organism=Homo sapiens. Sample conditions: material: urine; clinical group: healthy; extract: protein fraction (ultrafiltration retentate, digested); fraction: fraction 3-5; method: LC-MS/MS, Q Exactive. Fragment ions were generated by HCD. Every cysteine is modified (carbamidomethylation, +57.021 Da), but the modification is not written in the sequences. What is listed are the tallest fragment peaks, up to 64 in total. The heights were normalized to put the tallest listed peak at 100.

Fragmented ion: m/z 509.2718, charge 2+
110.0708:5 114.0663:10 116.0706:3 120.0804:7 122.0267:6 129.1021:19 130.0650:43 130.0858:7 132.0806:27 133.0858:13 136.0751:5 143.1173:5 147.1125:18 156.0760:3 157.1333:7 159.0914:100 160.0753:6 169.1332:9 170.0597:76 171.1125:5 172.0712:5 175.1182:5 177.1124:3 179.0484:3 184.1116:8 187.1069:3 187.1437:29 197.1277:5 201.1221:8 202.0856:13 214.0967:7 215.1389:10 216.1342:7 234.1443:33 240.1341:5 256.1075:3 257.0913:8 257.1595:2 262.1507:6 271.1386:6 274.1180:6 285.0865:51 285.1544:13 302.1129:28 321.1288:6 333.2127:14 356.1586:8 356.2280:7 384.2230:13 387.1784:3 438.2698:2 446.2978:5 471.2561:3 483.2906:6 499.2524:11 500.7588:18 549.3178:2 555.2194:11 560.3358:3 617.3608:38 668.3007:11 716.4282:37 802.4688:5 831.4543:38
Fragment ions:
147.1125 y1 +K
234.1443 y2 +S
333.2127 y3 +V
446.2978 y4 +L
560.3358 y5 +N
617.3608 y6 +G
716.4282 y7 +V
831.4543 y8 +D
302.1129 b2 +WD
129.1021 y1-18
130.0858 y1-17
216.1342 y2-18
215.1389 y4-17(2+)
555.2194 b5-17
668.3007 b6-17
274.1180 a2
500.7588 p-17(2+)
172.0712 int(GN)
187.1069 int(VS)
271.1386 int(VGN)
285.1544 int(GNL)
384.2230 int(VGNL)
159.0914 immonium W
Match: WDVGNLVSK
Reliability: 99%
Elemental formula: C46H72N12O14
Intensity explained: 50%
Source protein: BDNF/NT-3 growth factors receptor (NTRK2, Q16620)
Location: 230-238
Measured neutral mass: 1016.529 Da
Stretches of unproven order: none